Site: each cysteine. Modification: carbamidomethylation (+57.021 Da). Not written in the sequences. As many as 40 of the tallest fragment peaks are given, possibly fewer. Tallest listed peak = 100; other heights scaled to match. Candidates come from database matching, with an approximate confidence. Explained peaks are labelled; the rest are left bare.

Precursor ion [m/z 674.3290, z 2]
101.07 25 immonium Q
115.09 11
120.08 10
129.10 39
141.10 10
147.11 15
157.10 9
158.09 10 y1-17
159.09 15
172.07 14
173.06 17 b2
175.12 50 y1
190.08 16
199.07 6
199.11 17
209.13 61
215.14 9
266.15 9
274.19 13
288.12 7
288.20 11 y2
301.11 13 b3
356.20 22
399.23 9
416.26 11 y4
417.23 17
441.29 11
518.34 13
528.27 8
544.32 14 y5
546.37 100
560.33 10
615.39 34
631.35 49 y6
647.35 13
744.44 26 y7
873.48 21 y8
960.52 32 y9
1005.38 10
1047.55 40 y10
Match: DGQSSELSQGALR
Certainty: 99%
Modified residues: none
Formula: C53H90N18O23
Theoretical neutral mass: 1346.6426 Da
Precursor mass error: +0.6 ppm
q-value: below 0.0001
Protein: WD repeat containing protein 36 (NCU07011, Q7S8D5)
Neutral mass: 1346.643 Da
Order not fixed by the main ion series: D1-G2, G10-A11

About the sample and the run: organism=Neurospora crassa. Sample details: strain: FGSC 2489; genotype: wild type; medium: Vogel's salts, pre-grown on 2% sucrose; treatment: D-galacturonic acid + L-rhamnose; dose: 1 mM each; time: 2 minute. Peptides were produced with trypsin as the protease. The spectra were recorded on Q Exactive.